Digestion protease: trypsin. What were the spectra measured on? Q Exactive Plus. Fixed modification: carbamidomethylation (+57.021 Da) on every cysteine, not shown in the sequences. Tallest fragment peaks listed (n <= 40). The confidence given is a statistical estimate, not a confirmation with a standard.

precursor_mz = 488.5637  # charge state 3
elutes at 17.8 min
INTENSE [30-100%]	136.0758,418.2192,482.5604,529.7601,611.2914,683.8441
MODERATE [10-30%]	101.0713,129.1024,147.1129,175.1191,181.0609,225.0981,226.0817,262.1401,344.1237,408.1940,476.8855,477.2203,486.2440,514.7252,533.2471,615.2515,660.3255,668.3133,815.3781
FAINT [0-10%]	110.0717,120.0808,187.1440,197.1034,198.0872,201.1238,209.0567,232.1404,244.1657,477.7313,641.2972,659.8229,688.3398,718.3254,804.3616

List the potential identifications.
QNYSRPGQDWGR (confidence 99%)

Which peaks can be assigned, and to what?
175.1191 y1
232.1404 y2
418.2192 y3
533.2471 y4
718.3254 y6
815.3781 y7
408.1940 y7²⁺
486.2440 y8²⁺
529.7601 y9²⁺
611.2914 y10²⁺
668.3133 y11²⁺
477.7313 y8-NH3²⁺
225.0981 b2-H2O
226.0817 b2-NH3
101.0713 a1
482.5604 precursor-H2O³⁺
136.0758 imm. Y

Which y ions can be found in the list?
y1, y2, y3, y4, y6, y7, y8, y9, y10 and y11.

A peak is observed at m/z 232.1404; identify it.
Peak m/z 232.1404 -> y2: the last 2 residues (GR), charge 1+.

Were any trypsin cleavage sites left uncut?
No site was missed.